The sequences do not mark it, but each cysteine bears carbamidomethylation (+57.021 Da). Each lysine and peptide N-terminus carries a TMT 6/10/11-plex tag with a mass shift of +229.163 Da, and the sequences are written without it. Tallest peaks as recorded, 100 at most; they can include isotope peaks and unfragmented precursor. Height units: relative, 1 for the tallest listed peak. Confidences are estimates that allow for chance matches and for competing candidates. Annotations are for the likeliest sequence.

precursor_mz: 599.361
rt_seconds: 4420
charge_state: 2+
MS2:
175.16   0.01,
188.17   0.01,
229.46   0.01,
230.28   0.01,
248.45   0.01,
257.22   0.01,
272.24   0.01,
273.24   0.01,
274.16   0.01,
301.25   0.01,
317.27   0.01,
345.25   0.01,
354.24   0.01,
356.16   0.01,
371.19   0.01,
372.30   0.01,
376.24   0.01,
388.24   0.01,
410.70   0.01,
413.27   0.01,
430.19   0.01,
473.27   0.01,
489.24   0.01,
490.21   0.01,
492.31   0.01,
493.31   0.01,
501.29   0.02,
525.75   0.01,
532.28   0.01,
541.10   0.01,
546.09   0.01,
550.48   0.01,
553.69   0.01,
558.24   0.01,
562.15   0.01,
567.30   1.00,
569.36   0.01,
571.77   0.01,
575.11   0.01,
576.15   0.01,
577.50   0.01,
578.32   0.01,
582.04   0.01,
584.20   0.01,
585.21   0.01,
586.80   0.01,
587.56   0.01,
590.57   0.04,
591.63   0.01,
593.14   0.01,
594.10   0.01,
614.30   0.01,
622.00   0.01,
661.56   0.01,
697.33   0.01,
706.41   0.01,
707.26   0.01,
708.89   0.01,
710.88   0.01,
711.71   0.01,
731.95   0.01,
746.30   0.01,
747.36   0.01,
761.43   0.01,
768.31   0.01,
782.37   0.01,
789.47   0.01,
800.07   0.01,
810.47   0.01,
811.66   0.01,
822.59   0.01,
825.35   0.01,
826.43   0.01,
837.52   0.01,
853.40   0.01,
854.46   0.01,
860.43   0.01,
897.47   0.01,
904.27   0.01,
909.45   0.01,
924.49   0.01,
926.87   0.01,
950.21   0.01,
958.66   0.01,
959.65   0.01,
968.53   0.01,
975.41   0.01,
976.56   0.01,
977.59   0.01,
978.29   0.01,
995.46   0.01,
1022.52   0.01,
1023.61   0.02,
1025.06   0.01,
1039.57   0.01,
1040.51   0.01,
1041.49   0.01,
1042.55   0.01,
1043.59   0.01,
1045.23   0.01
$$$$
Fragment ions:
567.30 y5-NH3
590.57 precursor-H2O^2+
Match: AAELPVVNR - 99%
Elemental formula: C50[13C]4H93N14[15N]O15 | Monoisotopic mass: 1196.7080 Da | Bonds covered: 0 of 8 | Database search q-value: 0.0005

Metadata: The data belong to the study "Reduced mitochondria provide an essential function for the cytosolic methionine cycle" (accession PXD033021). Biological source: Paratrimastix pyriformis. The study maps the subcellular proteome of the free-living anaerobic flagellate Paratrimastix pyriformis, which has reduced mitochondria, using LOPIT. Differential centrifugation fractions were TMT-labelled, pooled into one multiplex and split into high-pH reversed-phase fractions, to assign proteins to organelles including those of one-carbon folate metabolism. Sample conditions: material: cells; tmt channels: differential centrifugation subcellular fractions (LOPIT). The digesting enzyme was trypsin. Spectra were recorded on Orbitrap Fusion using CID fragmentation. Fragment masses are of low resolution, good to about 0.5 m/z.